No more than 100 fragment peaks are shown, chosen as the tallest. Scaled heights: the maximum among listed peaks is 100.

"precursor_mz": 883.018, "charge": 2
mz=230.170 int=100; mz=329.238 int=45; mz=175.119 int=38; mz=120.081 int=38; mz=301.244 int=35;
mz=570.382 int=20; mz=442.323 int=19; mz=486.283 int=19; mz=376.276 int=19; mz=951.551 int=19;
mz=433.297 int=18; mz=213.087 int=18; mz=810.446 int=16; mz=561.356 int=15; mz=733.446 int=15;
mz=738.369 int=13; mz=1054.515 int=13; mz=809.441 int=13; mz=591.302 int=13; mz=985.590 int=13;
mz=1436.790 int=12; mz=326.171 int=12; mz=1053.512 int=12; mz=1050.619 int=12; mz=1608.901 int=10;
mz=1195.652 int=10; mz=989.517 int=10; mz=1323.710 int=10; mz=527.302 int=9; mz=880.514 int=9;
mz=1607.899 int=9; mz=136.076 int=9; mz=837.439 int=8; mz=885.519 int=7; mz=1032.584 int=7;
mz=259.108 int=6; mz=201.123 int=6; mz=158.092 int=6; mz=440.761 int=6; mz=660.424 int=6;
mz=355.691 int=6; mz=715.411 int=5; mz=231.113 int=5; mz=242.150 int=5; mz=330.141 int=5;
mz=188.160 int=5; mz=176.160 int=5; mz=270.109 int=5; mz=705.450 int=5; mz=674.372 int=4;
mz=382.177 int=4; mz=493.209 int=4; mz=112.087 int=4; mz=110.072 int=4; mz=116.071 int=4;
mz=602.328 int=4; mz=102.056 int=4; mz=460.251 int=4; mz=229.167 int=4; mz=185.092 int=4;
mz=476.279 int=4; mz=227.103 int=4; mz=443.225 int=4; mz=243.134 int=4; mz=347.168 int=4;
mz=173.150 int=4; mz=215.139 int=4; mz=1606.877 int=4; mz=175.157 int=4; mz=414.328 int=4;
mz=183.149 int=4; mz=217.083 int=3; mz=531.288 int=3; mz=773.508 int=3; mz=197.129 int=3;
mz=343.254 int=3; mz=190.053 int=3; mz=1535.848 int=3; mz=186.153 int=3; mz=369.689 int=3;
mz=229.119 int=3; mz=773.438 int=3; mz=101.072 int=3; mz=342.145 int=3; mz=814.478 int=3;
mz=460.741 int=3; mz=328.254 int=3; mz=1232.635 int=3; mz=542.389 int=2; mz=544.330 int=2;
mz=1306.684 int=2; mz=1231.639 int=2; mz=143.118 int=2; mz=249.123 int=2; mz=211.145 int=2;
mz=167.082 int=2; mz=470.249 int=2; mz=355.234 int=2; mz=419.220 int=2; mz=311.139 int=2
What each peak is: [(101.072, "Imm-Q"), (112.087, "Imm-R-NH3"), (120.081, "Imm-F"), (136.076, "Imm-Y"), (158.092, "y1-NH3"), (175.119, "y1"), (230.170, "tag ion"), (242.150, "internal-AIG"), (301.244, "a1"), (329.238, "b1"), (330.141, "y3-NH3"), (347.168, "y3"), (355.234, "internal-AVIA"), (382.177, "internal-YFA"), (414.328, "a2"), (442.323, "b2"), (443.225, "y4-NH3"), (460.251, "y4"), (531.288, "y5"), (542.389, "a3"), (570.382, "b3"), (602.328, "y6"), (705.450, "a4"), (715.411, "y7"), (733.446, "b4"), (814.478, "y8"), (880.514, "b5"), (885.519, "y9"), (951.551, "b6"), (1032.584, "y10"), (1050.619, "b7"), (1195.652, "y11"), (1306.684, "y12-NH3"), (1323.710, "y12"), (1436.790, "y13")]
Proposed sequence: [TMT6plex]-VIQYFAVIAAIGDR - 0.99
Modified residues: a TMT 6/10/11-plex tag on the N-terminus
Molecular formula: C80[13C]4H134N19[15N]O21
Calculated monoisotopic mass: 1764.0137 Da
Explained intensity: 54%
Bonds covered: 12 of 13
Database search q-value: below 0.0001
Protein match: Myosin-7 (Myh7, Q91Z83)
Position in protein: 191-204
Taxon: Mus musculus
Neutral mass: 1764.021 Da

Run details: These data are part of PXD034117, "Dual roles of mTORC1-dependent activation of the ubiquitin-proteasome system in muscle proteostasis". The material is from Mus musculus. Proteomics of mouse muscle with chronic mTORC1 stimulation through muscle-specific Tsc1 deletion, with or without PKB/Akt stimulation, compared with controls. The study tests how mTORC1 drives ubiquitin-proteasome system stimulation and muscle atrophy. Sample details: material: skeletal muscle. Digestion: trypsin. Spectra were acquired on Q Exactive HF.